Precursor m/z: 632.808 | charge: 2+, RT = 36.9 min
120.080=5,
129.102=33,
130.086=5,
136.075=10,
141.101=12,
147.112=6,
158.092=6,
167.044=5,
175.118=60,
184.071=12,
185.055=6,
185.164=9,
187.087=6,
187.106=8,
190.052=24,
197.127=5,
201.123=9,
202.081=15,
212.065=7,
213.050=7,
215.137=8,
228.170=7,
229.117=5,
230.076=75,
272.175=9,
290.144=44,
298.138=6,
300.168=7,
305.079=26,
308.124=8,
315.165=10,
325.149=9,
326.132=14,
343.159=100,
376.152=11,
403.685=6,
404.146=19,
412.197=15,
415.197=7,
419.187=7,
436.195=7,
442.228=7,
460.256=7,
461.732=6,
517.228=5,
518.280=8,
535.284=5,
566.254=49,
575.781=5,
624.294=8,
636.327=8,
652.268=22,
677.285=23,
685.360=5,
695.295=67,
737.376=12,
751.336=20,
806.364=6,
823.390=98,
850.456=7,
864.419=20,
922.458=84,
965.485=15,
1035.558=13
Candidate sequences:
1. NDIVKEFEDR, probability 0.99
Modified residues: none | Chemical formula: C54H85N15O20 | Matched intensity: 65% | Backbone bonds with an ion: 8 of 9 | Species: Homo sapiens | Measured neutral mass: 1263.601 Da | Order taken from the database: N1-D2
Fragment ions:
343.159 → b3
823.390 → y6
922.458 → y7
230.076 → b2
695.295 → y5
175.118 → y1
566.254 → y4
290.144 → y2
677.285 → y5-H2O
202.081 → a2
412.197 → y6 2+
326.132 → b3-NH3
315.165 → a3
325.149 → b3-H2O
201.123 → int(DI-CO)
624.294 → precursor-NH3 2+
442.228 → b4
213.050 → b2-NH3
228.170 → int(VK)
419.187 → y3
212.065 → b2-H2O
461.732 → y7 2+
158.092 → y1-NH3
806.364 → y6-NH3
403.685 → y6-NH3 2+
229.117 → int(DI)
120.080 → imm(F)

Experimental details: This one is from Homo sapiens. Peptide fragmentation: HCD.